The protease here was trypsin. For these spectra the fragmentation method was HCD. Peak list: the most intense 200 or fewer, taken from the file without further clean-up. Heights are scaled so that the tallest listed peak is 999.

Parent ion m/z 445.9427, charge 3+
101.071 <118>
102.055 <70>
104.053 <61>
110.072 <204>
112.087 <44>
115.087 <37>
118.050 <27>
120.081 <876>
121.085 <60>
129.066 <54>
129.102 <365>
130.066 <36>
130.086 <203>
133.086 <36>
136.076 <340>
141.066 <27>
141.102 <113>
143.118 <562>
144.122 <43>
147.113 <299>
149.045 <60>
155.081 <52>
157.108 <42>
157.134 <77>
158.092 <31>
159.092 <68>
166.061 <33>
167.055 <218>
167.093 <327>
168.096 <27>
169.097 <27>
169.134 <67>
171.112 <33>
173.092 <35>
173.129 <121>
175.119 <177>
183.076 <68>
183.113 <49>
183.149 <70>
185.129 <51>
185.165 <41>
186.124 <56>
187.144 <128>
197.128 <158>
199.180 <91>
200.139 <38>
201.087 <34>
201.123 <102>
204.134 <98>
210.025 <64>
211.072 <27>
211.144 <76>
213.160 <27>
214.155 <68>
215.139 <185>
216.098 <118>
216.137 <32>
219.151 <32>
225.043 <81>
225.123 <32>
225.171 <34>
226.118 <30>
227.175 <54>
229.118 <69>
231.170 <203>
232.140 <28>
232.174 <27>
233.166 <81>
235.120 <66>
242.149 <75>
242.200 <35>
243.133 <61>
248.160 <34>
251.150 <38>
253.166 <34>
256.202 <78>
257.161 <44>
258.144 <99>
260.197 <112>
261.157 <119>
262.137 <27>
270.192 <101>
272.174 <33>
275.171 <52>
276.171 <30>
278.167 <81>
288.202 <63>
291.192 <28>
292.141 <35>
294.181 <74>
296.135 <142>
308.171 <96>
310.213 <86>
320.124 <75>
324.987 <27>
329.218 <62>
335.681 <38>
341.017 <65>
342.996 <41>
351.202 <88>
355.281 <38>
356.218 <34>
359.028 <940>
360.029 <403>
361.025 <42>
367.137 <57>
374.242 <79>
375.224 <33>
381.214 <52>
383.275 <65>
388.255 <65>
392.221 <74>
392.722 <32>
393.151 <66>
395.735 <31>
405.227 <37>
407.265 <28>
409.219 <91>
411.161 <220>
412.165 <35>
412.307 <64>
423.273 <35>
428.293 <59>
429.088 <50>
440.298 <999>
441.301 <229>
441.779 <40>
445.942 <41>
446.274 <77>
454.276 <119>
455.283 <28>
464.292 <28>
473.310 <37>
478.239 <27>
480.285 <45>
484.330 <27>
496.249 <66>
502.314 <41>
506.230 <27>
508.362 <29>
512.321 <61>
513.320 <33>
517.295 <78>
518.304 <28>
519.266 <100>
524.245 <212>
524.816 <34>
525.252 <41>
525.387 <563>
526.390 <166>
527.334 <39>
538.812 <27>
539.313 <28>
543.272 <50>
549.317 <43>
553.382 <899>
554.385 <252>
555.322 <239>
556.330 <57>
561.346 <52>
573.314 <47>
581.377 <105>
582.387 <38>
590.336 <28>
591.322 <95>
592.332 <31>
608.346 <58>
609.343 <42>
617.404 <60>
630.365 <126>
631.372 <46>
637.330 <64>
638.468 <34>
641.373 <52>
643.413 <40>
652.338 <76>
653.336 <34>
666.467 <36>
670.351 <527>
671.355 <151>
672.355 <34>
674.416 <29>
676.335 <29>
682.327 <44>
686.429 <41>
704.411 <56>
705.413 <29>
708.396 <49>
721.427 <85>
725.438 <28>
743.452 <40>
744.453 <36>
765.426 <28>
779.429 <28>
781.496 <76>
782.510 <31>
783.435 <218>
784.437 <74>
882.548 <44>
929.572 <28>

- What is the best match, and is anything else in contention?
  RILGLLDTH(cam)LK
Conf.: good
Also possible: -

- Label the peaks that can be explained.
  imm(H) = 110.072, imm(R-NH3) = 112.087, y1-H2O = 129.102, y1-NH3 = 130.086, y1 = 147.113, a2 = 242.200, b2-NH3 = 253.166, y2 = 260.197, b2 = 270.192, y4++ = 278.167, y5++ = 335.681, a3 = 355.281, b3 = 383.275, y6++ = 392.221, y6++ 13C = 392.722, DTH(cam)-H2O internal = 393.151, TH(cam)L internal = 409.219, DTH(cam) internal = 411.161, DTH(cam) internal 13C = 412.165, b4-NH3 = 423.273, b4 = 440.298, b4 13C = 441.301, p+++ = 445.942, y3 = 454.276, y3 13C = 455.283, LDTH(cam) internal = 524.245, y9-H2O++ = 524.816, LDTH(cam) internal 13C = 525.252, a5 = 525.387, a5 13C = 526.390, b9++ = 538.812, b9++ 13C = 539.313, b5 = 553.382, b5 13C = 554.385, y4 = 555.322, y4 13C = 556.330, a6 = 638.468, y5-H2O = 652.338, y5-H2O 13C = 653.336, b6 = 666.467, y5 = 670.351, y5 13C = 671.355, y5 13C2 = 672.355, y6-H2O = 765.426, b7 = 781.496, y6 = 783.435, y6 13C = 784.437, b8 = 882.548